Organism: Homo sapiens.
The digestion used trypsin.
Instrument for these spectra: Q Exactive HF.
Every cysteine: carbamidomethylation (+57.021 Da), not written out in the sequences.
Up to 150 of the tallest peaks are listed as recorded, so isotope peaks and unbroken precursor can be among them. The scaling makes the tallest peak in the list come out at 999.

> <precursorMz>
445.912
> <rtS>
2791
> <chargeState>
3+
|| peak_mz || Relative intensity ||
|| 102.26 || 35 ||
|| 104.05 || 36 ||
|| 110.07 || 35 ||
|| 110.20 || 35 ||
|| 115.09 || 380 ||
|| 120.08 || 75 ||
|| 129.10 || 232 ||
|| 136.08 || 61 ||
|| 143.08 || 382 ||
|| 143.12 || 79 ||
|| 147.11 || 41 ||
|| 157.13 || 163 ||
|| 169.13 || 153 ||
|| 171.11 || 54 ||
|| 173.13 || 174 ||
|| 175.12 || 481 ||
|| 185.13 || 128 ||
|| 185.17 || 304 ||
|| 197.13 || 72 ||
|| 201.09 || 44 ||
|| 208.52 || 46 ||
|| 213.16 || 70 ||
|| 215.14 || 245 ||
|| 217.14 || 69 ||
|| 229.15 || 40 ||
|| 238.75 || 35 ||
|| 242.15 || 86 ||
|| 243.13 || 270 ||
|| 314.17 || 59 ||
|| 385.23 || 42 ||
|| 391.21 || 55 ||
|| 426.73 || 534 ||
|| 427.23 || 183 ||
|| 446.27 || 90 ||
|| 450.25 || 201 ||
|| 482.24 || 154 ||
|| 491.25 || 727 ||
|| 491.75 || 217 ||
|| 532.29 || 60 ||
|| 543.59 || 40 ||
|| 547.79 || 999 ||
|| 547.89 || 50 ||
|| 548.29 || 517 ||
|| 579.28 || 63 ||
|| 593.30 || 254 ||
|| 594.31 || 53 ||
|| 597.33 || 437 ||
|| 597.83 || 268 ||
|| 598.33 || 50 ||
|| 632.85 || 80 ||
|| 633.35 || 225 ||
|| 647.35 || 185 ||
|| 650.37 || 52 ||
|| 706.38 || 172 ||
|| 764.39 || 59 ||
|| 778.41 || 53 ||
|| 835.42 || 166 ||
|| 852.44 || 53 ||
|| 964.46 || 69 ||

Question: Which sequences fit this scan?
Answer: AAVLEAMTAFRR
Posterior probability: 0.99

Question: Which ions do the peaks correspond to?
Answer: 104.05 (Imm-M) | 115.09 (a2) | 120.08 (Imm-F) | 143.08 (b2) | 143.12 (int(AV-CO)) | 171.11 (int(AV)) | 175.12 (y1) | 185.17 (int(VL-CO)) | 201.09 (int(EA)) | 213.16 (int(VL)) | 215.14 (int(LE-CO)) | 242.15 (b3) | 243.13 (int(LE)) | 314.17 (int(LEA)) | 391.21 (y6 2+) | 426.73 (y7 2+) | 427.23 (y7 2+ 13C) | 482.24 (y8-H2O 2+) | 491.25 (y8 2+) | 491.75 (y8 2+ 13C) | 532.29 (y4-NH3) | 547.79 (y9 2+) | 548.29 (y9 2+ 13C) | 597.33 (y10 2+) | 597.83 (y10 2+ 13C) | 598.33 (y10 2+ 13C2) | 632.85 (y11 2+) | 633.35 (y5-NH3) | 650.37 (y5) | 764.39 (y6-NH3) | 835.42 (y7-NH3) | 852.44 (y7) | 964.46 (y8-NH3)

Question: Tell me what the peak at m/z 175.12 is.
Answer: m/z: 175.12 | Ion: y1 | Description: the last residue (R), charge 1+

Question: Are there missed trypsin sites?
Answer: 1 altogether: after R11.

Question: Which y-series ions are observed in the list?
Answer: y1, y5, y6, y7, y8, y9, y10 and y11.

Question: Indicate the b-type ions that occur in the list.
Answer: b2 and b3.